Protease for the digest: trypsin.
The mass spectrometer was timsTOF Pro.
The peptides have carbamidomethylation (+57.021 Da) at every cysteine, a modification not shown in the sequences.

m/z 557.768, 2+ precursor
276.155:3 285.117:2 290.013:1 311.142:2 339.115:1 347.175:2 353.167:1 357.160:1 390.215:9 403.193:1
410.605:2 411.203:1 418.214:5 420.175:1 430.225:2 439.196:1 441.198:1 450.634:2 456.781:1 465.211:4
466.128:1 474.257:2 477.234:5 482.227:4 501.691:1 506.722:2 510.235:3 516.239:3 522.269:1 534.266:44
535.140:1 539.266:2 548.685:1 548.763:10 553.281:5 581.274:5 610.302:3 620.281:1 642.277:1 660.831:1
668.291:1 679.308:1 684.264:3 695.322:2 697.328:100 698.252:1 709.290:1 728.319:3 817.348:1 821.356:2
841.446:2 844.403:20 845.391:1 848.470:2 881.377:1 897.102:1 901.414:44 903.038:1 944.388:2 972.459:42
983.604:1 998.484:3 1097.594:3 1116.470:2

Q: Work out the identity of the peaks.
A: 477.234 [y5+], 534.266 [y6+], 697.328 [y7+], 844.403 [y8+], 901.414 [y9+], 972.459 [y10+], 418.214 [b5+], 581.274 [b6+], 695.322 [b8+], 403.193 [y4-NH3+], 679.308 [y7-H2O+], 620.281 [b7-H2O+], 821.356 [b10-H2O+], 390.215 [a5+], 553.281 [a6+], 548.763 [precursor-H2O++], 311.142 [internal FY], 347.175 [internal AAGF]

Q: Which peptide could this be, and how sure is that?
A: AAAGFYGGGSTR
Conf.: 99%